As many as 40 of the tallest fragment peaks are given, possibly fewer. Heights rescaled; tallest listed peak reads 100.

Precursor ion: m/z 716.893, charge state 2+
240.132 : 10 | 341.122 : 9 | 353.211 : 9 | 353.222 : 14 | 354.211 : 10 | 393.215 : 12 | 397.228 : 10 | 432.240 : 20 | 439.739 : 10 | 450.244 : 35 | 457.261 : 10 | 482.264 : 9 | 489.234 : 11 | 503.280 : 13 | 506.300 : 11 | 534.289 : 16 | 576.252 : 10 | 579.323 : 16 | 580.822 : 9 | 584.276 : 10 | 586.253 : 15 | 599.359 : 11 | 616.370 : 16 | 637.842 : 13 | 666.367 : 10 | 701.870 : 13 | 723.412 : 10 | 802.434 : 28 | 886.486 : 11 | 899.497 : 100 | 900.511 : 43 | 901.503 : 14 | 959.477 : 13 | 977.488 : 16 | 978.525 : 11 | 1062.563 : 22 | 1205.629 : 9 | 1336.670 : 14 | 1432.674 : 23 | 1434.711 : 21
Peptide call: GLSLYPWIATPSK
Certainty: very high
Close rivals: none found
Theoretical neutral mass: 1431.7762 Da
Explained intensity: 45%
Cleavages seen: 6 of 12
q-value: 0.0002
Source protein: 4930432K09Rik protein (Prr27, Q3SYJ2)
Residues: 85-97
Species: Mus musculus
Observed mass: 1431.771 Da
Peak assignments: 899.50 [y8] | 450.24 [y8++] | 802.43 [y7] | 1062.56 [y9] | 432.24 [y4] | 534.29 [b5] | 616.37 [y6] | 579.32 [y10-H2O++] | 353.22 [b4-H2O] | 503.28 [y5] | 393.22 [y7-NH3++] | 240.13 [b3-H2O]

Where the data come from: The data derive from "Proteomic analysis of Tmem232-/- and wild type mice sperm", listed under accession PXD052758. This one is from Mus musculus. Conditions of this sample: material: sperm from caudal epididymis; time: 8 weeks old; multiplexed genotypes: Tmem232 knockout and wild type. Protein digestion was performed with trypsin. Data were collected on timsTOF Pro. These are deconvoluted peaks, so an ion of higher charge, the precursor included, can appear at its 1+ m/z.